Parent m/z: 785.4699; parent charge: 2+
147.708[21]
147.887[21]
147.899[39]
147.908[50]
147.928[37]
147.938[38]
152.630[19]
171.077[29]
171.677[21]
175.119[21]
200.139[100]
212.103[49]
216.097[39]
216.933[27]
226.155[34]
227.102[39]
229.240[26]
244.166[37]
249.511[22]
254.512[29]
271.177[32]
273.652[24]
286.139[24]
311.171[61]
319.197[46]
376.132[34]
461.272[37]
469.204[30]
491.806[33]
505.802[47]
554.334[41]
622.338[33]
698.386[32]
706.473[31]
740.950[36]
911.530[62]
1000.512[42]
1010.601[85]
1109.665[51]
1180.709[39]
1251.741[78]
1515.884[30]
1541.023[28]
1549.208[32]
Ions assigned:
mz,ion
271.177,int AAK
319.197,y3
461.272,y5
505.802,b10 2+
740.950,b15 2+
911.530,b9
1010.601,b10
1109.665,b11
1180.709,b12
1251.741,b13
Interpretation: KLAKDGANIVVAAKTA
P(correct): 90%
Modifications: none
Backbone bonds with an ion: 6 of 15
Peptide ends: one end was not made by the enzyme

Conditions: The biological material was derived from Caenorhabditis elegans. Sample details: strain: syp-4::ha(ie29); gfp::cosa-1(meIs8); genotype: HA-tagged SYP-4, GFP-tagged COSA-1; material: meiotic nuclei from germline; time: young adult (48 hours after L1); medium: peptone-enriched nematode growth medium with E. coli OP50; treatment: bait: anti-HA antibody (SYP-4::HA); extract: anti-HA immunoprecipitation, in-gel digestion. Proteins were subjected to digestion with chymotrypsin.